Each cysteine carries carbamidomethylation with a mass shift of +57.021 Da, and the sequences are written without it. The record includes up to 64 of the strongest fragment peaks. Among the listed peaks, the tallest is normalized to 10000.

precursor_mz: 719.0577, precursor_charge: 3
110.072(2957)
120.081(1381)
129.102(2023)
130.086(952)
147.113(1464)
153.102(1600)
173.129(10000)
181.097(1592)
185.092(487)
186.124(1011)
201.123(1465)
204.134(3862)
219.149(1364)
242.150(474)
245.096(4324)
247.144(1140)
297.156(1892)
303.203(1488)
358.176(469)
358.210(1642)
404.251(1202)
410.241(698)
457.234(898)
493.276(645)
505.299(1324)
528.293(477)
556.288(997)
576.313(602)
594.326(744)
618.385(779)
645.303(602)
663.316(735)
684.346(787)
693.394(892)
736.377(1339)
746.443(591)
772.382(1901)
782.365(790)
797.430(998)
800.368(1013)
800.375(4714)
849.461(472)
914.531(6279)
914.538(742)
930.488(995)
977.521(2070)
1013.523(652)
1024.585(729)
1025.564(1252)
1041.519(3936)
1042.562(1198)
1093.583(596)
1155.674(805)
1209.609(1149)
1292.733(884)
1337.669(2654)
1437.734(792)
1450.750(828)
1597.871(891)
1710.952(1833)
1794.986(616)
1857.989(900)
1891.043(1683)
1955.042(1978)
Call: SLPM(+15.99)LGFTHLQPAQLTTVGK (prob. 99%)
Modified residues: oxidation on M4
Calculated monoisotopic mass: 2154.1507 Da
Bond coverage: 14 of 19
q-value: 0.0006
Residues the ladder does not order: S1-L2, G6-T8, L10-Q11, P12-A13
Peak annotations: 110.072: imm H | 120.081: imm F | 129.102: y1-18 | 130.086: y1-17 | 147.113: y1 | 173.129: a2 | 186.124: y2-18 | 201.123: b2 | 204.134: y2 | 242.150: internal-LQ | 245.096: internal-PM(+15.99) | 297.156: internal-QPA | 303.203: y3 | 404.251: y4 | 410.241: internal-LQPA | 505.299: y5 | 618.385: y6 | 663.316: internal-PM(+15.99)LGFT | 746.443: y7 | 914.531: y9 | 1024.585: y10-18 | 1025.564: y10-17 | 1155.674: y11 | 1292.733: y12 | 1597.871: y15 | 1710.952: y16 | 1857.989: y17 | 1891.043: y18-64 | 1955.042: y18

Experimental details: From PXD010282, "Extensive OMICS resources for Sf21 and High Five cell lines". The study covers Spodoptera frugiperda and Trichoplusia ni. Conditions of this sample: strain: Sf21; material: cells; extract: tryptic peptides, high pH reversed-phase prefractionated; method: MaxQuant Andromeda peak list, HCD FTMS. Proteins were cut into peptides with trypsin. Where isotope peaks gave a fragment's charge, it was converted to its singly charged m/z.